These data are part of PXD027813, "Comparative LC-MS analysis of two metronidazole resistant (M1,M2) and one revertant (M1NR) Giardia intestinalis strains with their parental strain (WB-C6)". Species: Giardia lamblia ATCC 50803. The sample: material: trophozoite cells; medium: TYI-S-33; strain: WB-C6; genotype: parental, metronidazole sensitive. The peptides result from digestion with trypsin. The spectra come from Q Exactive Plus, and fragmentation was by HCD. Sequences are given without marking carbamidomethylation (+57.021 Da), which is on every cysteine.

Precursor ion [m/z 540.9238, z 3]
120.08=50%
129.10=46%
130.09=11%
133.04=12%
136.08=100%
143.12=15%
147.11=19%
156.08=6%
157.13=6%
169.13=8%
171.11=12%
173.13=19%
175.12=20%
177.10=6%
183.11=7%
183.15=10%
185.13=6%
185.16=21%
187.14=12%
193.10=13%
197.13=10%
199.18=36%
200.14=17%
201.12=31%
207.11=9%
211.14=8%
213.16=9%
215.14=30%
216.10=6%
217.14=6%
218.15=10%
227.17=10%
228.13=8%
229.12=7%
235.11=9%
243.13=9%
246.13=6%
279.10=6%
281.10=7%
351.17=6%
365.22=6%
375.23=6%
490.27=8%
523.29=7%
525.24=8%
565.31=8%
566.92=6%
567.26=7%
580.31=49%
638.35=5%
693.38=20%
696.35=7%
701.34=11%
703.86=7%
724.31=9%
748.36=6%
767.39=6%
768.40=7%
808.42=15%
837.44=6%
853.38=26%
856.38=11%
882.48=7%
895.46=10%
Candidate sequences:
* YAASEAGYDIGSAFAK, 99%
Modified residues: none
Molecular formula: C73H105N17O25
Calculated monoisotopic mass: 1619.7468 Da
Error: +1.7 ppm
Share of listed intensity explained: 44%
Backbone bonds with an ion: 7 of 15
Taxon: Giardia intestinalis
Stretches of unproven order: Y1-A2, A3-Y8, D9-I10, S12-A13
Peaks accounted for: 120.08 immonium F | 129.10 y1-H2O | 130.09 y1-NH3 | 136.08 immonium Y | 147.11 y1 | 183.11 y3++ | 200.14 y2-H2O | 201.12 y2-NH3 | 207.11 a2 | 216.10 int GSA | 218.15 y2 | 235.11 b2 | 365.22 y3 | 523.29 y5 | 580.31 y6 | 808.42 y8